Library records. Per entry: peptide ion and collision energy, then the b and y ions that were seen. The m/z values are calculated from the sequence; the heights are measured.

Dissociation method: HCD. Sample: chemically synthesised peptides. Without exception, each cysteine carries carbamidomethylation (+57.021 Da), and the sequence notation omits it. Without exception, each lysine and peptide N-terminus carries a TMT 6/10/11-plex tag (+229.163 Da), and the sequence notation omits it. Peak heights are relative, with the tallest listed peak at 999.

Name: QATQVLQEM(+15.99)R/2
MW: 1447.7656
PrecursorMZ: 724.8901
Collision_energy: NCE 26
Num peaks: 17
175.119 320 y_1+
322.154 879 y_2+
358.229 689 b_1+
429.266 360 b_2+
451.197 90 y_3+
530.314 160 b_3+
579.255 120 y_4+
658.372 300 b_4+
757.441 500 b_5+
791.408 110 y_6+
870.525 480 b_6+
919.467 110 y_7+
998.583 360 b_7+
1020.514 240 y_8+
1091.551 490 y_9+
1127.626 999 b_8+
1274.661 170 b_9+

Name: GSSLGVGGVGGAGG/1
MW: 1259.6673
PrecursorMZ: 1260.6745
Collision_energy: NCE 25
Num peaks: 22
287.192 30 b_1+
318.141 20 y_5+
374.224 80 b_2+
417.209 20 y_6+
461.256 120 b_3+
474.231 20 y_7+
531.252 70 y_8+
574.340 410 b_4+
630.321 40 y_9+
631.361 290 b_5+
687.342 100 y_10+
730.430 999 b_6+
787.451 310 b_7+
800.426 60 y_11+
844.473 300 b_8+
887.458 60 y_12+
943.541 979 b_9+
974.490 40 y_13+
1000.562 270 b_10+
1057.584 230 b_11+
1128.621 539 b_12+
1185.642 190 b_13+

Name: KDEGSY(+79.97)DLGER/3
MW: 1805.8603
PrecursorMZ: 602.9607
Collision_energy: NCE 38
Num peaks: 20
175.119 559 y_1+
294.218 80 b_1++
304.162 60 y_2+
351.731 999 b_2++
361.183 130 y_3+
416.252 280 b_3++
444.763 80 b_4++
474.267 779 y_4+
488.279 90 b_5++
589.294 40 y_5+
609.794 50 b_6++
667.307 619 b_7++
702.455 10 b_2+
723.850 70 b_8++
752.360 100 b_9++
816.882 120 b_10++
919.356 20 y_7+
976.377 60 y_8+
1105.420 30 y_9+
1220.447 10 y_10+

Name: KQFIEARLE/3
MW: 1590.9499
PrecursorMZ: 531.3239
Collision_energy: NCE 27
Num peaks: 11
148.060 80 y_1+
261.145 60 y_2+
294.218 130 b_1++
358.247 170 b_2++
431.781 150 b_3++
552.845 999 b_5++
588.363 100 b_6++
617.325 60 y_5+
730.409 60 y_6+
877.478 40 y_7+
1005.536 50 y_8+

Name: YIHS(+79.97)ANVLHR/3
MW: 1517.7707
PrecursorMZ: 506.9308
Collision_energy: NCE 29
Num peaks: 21
175.119 460 y_1+
213.135 10 y_3++
312.178 200 y_2+
319.690 20 y_5++
322.192 420 b_3++
355.209 40 y_6++
393.234 170 b_1+
405.691 210 b_4++
425.262 509 y_3+
438.708 20 y_7++
441.210 40 b_5++
498.231 290 b_6++
506.318 999 b_2+
524.330 290 y_4+
547.765 120 b_7++
604.307 30 b_8++
638.373 480 y_5+
643.377 110 b_3+
672.837 20 b_9++
709.410 150 y_6+
876.409 60 y_7+

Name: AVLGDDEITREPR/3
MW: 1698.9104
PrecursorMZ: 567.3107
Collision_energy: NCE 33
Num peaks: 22
175.119 110 y_1+
272.172 999 y_2+
301.207 70 b_1+
329.685 10 y_5++
386.227 90 y_6++
400.276 130 b_2+
401.214 20 y_3+
450.749 360 y_7++
508.262 330 y_8++
513.360 90 b_3+
565.775 10 y_9++
570.381 50 b_4+
594.286 20 y_10++
650.359 260 b_10++
685.408 210 b_5+
700.362 70 y_12++
714.880 869 b_11++
763.407 60 b_12++
800.435 250 b_6+
900.490 10 y_7+
929.478 130 b_7+
1042.562 20 b_8+

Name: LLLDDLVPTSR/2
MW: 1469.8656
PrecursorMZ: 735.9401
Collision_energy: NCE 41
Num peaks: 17
175.119 320 y_1+
262.151 80 y_2+
343.254 589 b_1+
363.199 20 y_3+
456.338 360 b_2+
460.251 420 y_4+
559.320 90 y_5+
569.422 140 b_3+
672.404 629 y_6+
684.449 230 b_4+
787.431 410 y_7+
799.476 999 b_5+
902.458 110 y_8+
912.560 310 b_6+
1011.629 100 b_7+
1015.542 120 y_9+
1128.626 180 y_10+

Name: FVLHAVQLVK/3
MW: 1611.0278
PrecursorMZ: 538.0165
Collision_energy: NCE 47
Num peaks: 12
363.729 310 b_4++
376.276 290 y_1+
377.239 240 b_1+
399.247 100 b_5++
475.344 220 y_2+
476.307 569 b_2+
588.428 110 y_3+
589.391 999 b_3+
716.487 40 y_4+
726.450 50 b_4+
797.487 20 b_5+
815.555 20 y_5+

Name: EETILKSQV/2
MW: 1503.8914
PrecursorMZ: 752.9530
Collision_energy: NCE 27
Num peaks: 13
359.213 340 b_1+
488.255 290 b_2+
586.868 949 b_6++
589.303 190 b_3+
630.384 340 b_7++
690.435 220 y_4+
694.414 999 b_8++
702.387 280 b_4+
803.519 200 y_5+
815.471 210 b_5+
916.603 130 y_6+
1017.651 160 y_7+
1146.693 160 y_8+

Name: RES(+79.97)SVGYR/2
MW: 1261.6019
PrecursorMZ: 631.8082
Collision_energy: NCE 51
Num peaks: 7
175.119 999 y_1+
338.182 110 y_2+
386.271 230 b_1+
395.204 140 y_3+
494.272 100 y_4+
515.314 50 b_2+
581.304 120 y_5+

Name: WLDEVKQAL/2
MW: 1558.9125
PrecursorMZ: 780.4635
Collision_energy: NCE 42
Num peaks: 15
132.102 30 y_1+
331.198 10 y_3+
416.250 889 b_1+
529.334 310 b_2+
615.368 240 b_6++
644.361 999 b_3+
679.398 200 b_7++
688.456 410 y_4+
714.916 70 b_8++
773.403 679 b_4+
787.524 170 y_5+
872.472 290 b_5+
916.567 160 y_6+
1031.593 160 y_7+
1144.677 150 y_8+